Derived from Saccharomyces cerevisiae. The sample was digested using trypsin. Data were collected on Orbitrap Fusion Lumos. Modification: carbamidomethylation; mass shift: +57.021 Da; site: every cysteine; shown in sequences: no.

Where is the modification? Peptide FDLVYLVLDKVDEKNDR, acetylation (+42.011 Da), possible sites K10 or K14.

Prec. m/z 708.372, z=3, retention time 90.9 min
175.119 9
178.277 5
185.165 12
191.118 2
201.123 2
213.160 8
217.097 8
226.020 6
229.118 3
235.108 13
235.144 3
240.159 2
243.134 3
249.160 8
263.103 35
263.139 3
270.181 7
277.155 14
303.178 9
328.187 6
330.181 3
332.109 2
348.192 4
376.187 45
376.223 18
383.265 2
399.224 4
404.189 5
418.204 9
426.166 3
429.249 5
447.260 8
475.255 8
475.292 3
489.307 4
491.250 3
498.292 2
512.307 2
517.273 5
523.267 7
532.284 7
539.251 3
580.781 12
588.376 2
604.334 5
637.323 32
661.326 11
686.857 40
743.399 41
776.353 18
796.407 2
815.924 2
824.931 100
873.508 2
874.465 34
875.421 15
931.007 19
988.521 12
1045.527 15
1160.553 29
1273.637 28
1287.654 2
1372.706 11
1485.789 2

The site turns out to be K10: FDLVYLVLDK(ac)VDEKNDR. A fit to y5 at 661.326, y6 at 776.353 and y7 at 875.421 is obtained with K10 and not with K14.

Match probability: 90%
What each peak is:
- 175.12: y1
- 185.17: internal-LV-CO
- 201.12: internal-DL-CO
- 213.16: internal-LV
- 229.12: internal-DL
- 235.11: a2
- 235.14: internal-VY-CO
- 249.16: internal-YL-CO
- 263.10: b2
- 263.14: internal-VY
- 270.18: internal-K(ac)V
- 277.16: internal-YL
- 328.19: internal-DLV
- 348.19: a3
- 376.19: b3
- 376.22: internal-LVY
- 399.22: internal-LDK(ac)
- 404.19: y3
- 447.26: a4
- 475.26: b4
- 475.29: internal-VYLV
- 489.31: internal-LVYL
- 491.25: internal-DLVY
- 498.29: internal-VLDK(ac)
- 523.27: y8++
- 532.28: y4
- 580.78: y9++
- 637.32: y10++
- 661.33: y5
- 686.86: y11++
- 743.40: y12++
- 776.35: y6
- 815.92: y13-H2O++
- 824.93: y13++
- 874.47: y14++
- 875.42: y7
- 931.01: y15++
- 988.52: y16++
- 1045.53: y8
- 1160.55: y9
- 1273.64: y10
- 1372.71: y11
- 1485.79: y12